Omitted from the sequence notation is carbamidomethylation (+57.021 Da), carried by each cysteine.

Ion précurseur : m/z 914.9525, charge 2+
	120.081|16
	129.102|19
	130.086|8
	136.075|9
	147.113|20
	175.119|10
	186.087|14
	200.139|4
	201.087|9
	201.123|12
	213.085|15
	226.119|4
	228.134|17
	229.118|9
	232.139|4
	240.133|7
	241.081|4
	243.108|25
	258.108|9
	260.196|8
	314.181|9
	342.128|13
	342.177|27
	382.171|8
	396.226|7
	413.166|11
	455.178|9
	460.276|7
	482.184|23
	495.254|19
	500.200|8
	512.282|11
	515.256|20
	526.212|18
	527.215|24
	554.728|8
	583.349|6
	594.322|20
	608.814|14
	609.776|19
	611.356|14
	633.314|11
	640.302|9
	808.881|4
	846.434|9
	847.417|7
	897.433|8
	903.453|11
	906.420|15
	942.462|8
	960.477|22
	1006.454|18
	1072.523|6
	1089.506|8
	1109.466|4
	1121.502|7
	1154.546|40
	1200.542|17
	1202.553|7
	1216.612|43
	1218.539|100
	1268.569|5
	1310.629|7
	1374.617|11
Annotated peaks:
175.12: y_1
186.09: b_2
228.13: internal AGV
232.14: y_2
243.11: b_3
314.18: a_4
342.18: b_4
495.25: b_6-NH3
512.28: b_6
515.26: y_5
594.32: b_7-NH3
609.78: y_12²⁺
611.36: b_7
942.46: y_10-CH4SO
1006.45: y_10
1154.55: y_12-CH4SO
1218.54: y_12
1310.63: y_14-CH4SO
1374.62: y_14
Peptide: NAGVLGVPN[Deamidated]GSTM[Oxidation]VPGEGR (almost certain)
Modifications: deamidation on N9 and oxidation on M13
Molecular formula: C75H125N23O28S
Error: +6.5 ppm
Matched intensity: 44%
Bonds covered: 10 of 18
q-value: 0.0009

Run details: The proteins underwent trypsin digestion. Fragmented by HCD.